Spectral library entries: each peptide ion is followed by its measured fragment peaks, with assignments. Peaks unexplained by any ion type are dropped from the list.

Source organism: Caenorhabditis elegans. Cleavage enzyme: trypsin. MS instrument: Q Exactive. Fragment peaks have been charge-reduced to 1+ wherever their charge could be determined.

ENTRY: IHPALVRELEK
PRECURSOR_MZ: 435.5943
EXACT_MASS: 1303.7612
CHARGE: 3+
              mass  RelativeIntensity              label
           141.102               1300     internal-PA-CO
           147.113               1295                y1+
           169.097               1411        internal-PA
           223.155               1508                a2+
           251.150               4702                b2+
           258.145                386            y2-H2O+
           276.155                236                y2+
           282.182                399       internal-PAL
           666.393                271    internal-PALVRE
           674.383                259                y5+
           773.454                723                y6+
           886.533               1844                y7+
           957.571               2703                y8+
          1036.611                323            y9-H2O+
          1054.625              10000                y9+
          1173.671                405           y10-H2O+
          1191.681               2107               y10+
//
Match probability: 99%